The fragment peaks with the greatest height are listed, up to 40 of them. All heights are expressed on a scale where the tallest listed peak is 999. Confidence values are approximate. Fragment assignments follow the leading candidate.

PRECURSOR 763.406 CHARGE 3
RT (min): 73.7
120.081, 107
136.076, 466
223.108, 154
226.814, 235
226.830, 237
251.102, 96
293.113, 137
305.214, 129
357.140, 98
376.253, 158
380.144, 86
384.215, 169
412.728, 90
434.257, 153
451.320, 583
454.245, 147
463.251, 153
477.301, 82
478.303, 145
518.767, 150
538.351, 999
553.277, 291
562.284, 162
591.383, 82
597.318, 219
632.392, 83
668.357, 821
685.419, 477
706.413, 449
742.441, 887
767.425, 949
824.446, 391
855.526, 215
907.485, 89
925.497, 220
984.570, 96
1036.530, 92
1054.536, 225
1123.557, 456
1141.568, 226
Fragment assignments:
y1 +K(tmtpro): 451.320
y2 +S: 538.351
y3 +F: 685.419
y4 +G: 742.441
y5 +L: 855.526
y6 +E: 984.570
b1 +(tmtpro)-E: 434.257
b2 +Y: 597.318
b3 +A: 668.357
b4 +V: 767.425
b5 +G: 824.446
b6 +T: 925.497
b7 +E: 1054.536
b8 +S: 1141.568
b6-H2O: 907.485
b7-H2O: 1036.530
b8-H2O: 1123.557
int. SY-CO: 223.108
int. SY: 251.102
int. YE: 293.113
int. ESY: 380.144
Imm-F: 120.081
Imm-Y: 136.076
intact tag: 305.214
Possible sequences:
- (tmtpro)-EYAVGTESYELGFSK(tmtpro) [0.99]
Modifications: a TMTpro tag on the N-terminus and a TMTpro tag on K15 | Molecular formula: C92[13C]14H160N18[15N]4O33 | Monoisotopic mass: 2287.1869 Da | Matched intensity: 75% | Cleavages seen: 14 of 14 | Measured neutral mass: 2287.196 Da | Residues the ladder does not order: none

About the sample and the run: The digest was prepared with trypsin. Data were collected on Orbitrap Fusion Lumos.